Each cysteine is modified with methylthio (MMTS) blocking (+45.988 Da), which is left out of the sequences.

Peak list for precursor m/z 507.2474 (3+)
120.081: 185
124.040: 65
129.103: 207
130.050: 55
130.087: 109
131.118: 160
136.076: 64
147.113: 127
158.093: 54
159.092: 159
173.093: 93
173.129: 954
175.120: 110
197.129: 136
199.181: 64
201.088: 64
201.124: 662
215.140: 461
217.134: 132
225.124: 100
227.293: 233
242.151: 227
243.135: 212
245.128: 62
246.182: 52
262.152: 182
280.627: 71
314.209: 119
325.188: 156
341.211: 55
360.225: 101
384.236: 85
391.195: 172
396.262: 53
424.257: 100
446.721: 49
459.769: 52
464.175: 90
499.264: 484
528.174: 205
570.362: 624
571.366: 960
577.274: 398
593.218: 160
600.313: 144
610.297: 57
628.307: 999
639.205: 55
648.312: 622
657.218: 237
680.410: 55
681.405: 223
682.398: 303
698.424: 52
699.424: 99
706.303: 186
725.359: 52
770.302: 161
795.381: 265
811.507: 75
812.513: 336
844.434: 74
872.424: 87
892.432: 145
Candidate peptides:
  RGGIDEPFAWESR	firm
Mods: none
Intensity explained: 34%
Bond coverage: 9 of 12
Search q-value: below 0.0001
Explained peaks:
120.081: 185 immonium F
124.040: 65 n/a
129.103: 207 n/a
130.050: 55 n/a
130.087: 109 n/a
131.118: 160 n/a
136.076: 64 n/a
147.113: 127 n/a
158.093: 54 y1-NH3
159.092: 159 immonium W
173.093: 93 n/a
173.129: 954 n/a
175.120: 110 y1
197.129: 136 n/a
199.181: 64 n/a
201.088: 64 n/a
201.124: 662 n/a
215.140: 461 n/a
217.134: 132 n/a
225.124: 100 n/a
227.293: 233 n/a
242.151: 227 n/a
243.135: 212 n/a
245.128: 62 y2-NH3
246.182: 52 n/a
262.152: 182 y2
280.627: 71 y4-NH3²⁺
314.209: 119 n/a
325.188: 156 n/a
341.211: 55 n/a
360.225: 101 n/a
384.236: 85 b4
391.195: 172 y3
396.262: 53 n/a
424.257: 100 n/a
446.721: 49 y7²⁺
459.769: 52 n/a
464.175: 90 n/a
499.264: 484 b5
528.174: 205 n/a
570.362: 624 n/a
571.366: 960 n/a
577.274: 398 y4
593.218: 160 n/a
600.313: 144 a6
610.297: 57 b6-H2O
628.307: 999 b6
639.205: 55 n/a
648.312: 622 y5
657.218: 237 n/a
680.410: 55 n/a
681.405: 223 n/a
682.398: 303 n/a
698.424: 52 n/a
699.424: 99 n/a
706.303: 186 n/a
725.359: 52 b7
770.302: 161 n/a
795.381: 265 y6
811.507: 75 n/a
812.513: 336 n/a
844.434: 74 a8
872.424: 87 b8
892.432: 145 y7

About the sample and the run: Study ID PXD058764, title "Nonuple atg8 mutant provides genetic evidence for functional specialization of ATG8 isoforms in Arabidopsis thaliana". The origin of the sample is Arabidopsis thaliana. Proteins were digested with trypsin. How were the spectra acquired? On Orbitrap Exploris 480, using HCD.